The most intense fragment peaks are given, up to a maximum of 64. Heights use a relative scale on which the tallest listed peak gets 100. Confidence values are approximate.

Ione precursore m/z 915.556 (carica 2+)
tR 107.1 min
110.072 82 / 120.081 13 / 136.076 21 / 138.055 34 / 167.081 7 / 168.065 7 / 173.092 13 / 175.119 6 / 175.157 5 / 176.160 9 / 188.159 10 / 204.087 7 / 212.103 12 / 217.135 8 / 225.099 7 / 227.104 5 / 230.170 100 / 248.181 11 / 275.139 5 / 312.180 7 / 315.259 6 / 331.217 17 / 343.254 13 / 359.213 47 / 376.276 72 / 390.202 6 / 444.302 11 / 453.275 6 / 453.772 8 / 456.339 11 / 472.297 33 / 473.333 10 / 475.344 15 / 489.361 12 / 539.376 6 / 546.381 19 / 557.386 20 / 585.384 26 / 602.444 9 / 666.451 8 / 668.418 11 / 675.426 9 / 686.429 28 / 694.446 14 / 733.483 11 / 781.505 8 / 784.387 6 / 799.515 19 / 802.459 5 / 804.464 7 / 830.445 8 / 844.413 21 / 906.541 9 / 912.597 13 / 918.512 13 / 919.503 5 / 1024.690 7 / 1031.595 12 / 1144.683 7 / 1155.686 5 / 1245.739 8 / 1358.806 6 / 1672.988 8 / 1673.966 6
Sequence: [+229.1629]-EILTLLNEEAVK[+229.1629], near certain
Modifications: a TMT 6/10/11-plex tag on the N-terminus and a TMT 6/10/11-plex tag on K12; Chemical formula: C77[13C]8H146N16[15N]2O25; Monoisotopic mass: 1829.0916 Da; Backbone bonds with an ion: 11 of 11; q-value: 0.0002; Measured neutral mass: 1829.097 Da; Residues whose order the peaks leave open: none
Fragment assignments: 230.170 is tag ion, 331.217 is a1, 359.213 is b1, 376.276 is y1, 444.302 is a2, 472.297 is b2, 475.344 is y2, 546.381 is y3, 557.386 is a3, 585.384 is b3, 668.418 is b4-H2O, 675.426 is y4, 686.429 is b4, 781.505 is b5-H2O, 799.515 is b5, 804.464 is y5, 906.541 is prec-H2O^2+, 912.597 is b6, 918.512 is y6, 1031.595 is y7, 1144.683 is y8, 1155.686 is b8, 1245.739 is y9, 1358.806 is y10

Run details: In terms of species, the sample is from Canis lupus familiaris. The sample: material: blood plasma. The protein sample was treated with trypsin for digestion. MS/MS acquired on Q Exactive Plus.